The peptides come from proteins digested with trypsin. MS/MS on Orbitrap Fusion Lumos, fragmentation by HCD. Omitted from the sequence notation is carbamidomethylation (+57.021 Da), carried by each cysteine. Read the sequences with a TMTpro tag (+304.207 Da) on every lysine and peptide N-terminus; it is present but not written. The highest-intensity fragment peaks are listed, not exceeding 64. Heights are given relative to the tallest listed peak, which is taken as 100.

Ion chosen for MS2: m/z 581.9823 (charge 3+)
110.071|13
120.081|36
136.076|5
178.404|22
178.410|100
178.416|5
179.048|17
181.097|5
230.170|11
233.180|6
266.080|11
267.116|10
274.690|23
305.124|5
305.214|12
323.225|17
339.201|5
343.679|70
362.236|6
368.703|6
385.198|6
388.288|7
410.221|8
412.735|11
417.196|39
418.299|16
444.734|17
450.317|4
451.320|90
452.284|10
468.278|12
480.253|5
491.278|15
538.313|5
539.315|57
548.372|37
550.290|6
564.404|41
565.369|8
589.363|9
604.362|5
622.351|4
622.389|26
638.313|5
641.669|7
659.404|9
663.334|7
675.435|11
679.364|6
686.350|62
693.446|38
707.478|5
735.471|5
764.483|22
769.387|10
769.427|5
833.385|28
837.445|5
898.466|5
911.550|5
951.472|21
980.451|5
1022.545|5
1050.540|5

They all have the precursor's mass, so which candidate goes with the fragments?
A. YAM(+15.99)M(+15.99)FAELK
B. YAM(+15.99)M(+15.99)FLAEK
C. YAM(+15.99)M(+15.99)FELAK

Answer: A

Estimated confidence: 99%
Marked peaks: [(451.320, "y1"), (686.350, "b3"), (539.315, "b2"), (564.404, "y2"), (693.446, "y3"), (120.081, "F immonium"), (833.385, "b4"), (764.483, "y4"), (468.278, "b1"), (305.214, "intact tag"), (675.435, "y3-H2O"), (769.387, "b4-CH4SO"), (136.076, "Y immonium"), (911.550, "y5"), (980.451, "b5"), (622.351, "b3-CH4SO")]